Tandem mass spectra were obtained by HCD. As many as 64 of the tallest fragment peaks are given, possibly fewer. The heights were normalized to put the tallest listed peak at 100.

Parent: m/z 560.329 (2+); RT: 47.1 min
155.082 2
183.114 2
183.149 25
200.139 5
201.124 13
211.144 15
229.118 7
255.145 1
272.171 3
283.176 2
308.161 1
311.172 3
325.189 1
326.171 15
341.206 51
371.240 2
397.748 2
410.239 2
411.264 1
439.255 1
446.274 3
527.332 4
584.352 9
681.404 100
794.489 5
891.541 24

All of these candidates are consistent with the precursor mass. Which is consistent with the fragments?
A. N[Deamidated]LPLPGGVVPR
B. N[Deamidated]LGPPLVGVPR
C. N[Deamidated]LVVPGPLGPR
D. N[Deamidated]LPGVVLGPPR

Answer: A
Per candidate, the matched b and y ions number 13 for A, 6 for B, 4 for C and 7 for D.

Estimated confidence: 99%
Fragment ions: 272.17 y2; 371.24 y3; 527.33 y5; 584.35 y6; 681.40 y7; 341.21 y7^2+; 794.49 y8; 397.75 y8^2+; 891.54 y9; 446.27 y9^2+; 229.12 b2; 326.17 b3; 439.26 b4; 255.15 y2-17; 308.16 b3-18; 201.12 a2; 155.08 int(PG); 183.15 int(LP-28); 211.14 int(LP); 311.17 int(PGGV); 325.19 int(LPGG); 410.24 int(PGGVV)